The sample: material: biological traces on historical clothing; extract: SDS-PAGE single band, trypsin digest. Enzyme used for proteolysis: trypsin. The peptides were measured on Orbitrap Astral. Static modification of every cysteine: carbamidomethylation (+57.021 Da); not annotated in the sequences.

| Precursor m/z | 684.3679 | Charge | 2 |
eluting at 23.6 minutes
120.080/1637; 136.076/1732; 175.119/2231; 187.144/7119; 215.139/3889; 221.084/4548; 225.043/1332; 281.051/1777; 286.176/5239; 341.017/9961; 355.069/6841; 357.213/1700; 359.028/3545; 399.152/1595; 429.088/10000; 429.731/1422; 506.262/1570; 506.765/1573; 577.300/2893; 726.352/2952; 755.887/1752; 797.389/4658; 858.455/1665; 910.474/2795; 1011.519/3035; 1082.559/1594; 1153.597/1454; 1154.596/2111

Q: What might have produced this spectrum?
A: TLAATLAHDVAER
Posterior probability: 99%

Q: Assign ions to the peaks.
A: 187.14 = a_2, 286.18 = b_3, 797.39 = y_7, 215.14 = b_2, 1011.52 = y_9, 726.35 = y_6, 577.30 = y_11++, 910.47 = y_8, 175.12 = y_1, 357.21 = b_4, 1082.56 = y_10, 506.77 = y_9++ M+1, 506.26 = y_9++, 1153.60 = y_11

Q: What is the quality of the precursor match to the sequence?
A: Theoretical m/z 684.3675; mass error +0.6 ppm.

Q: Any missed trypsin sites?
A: No missed cleavages.

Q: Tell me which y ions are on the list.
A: y1, y6, y7, y8, y9, y10 and y11.